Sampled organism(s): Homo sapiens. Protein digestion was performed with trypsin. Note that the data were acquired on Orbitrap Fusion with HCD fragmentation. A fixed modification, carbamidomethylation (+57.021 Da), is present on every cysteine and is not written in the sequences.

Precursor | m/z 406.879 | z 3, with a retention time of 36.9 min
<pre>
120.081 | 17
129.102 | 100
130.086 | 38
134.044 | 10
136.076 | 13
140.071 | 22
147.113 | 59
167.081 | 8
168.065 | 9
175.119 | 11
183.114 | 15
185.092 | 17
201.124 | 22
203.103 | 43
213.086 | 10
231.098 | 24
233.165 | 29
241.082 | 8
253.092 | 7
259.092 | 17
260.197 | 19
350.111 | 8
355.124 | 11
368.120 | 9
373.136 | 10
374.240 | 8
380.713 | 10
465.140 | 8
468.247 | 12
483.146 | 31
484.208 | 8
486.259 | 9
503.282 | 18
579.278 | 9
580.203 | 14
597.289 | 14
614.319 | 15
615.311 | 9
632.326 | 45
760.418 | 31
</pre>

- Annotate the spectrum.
  147.113,y1 +K
260.197,y2 +L
374.240,y3 +N
503.282,y4 +E
632.326,y5 +E
760.418,y6 +K
380.713,y6^2+
231.098,b2 +TE
129.102,y1-H2O
130.086,y1-NH3
486.259,y4-NH3
614.319,y5-H2O
213.086,b2-H2O
203.103,a2
241.082,int(EE-H2O)
259.092,int(EE)
355.124,int(EEN-H2O)
373.136,int(EEN)

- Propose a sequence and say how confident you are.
  TEEVKEENLK, probability 0.99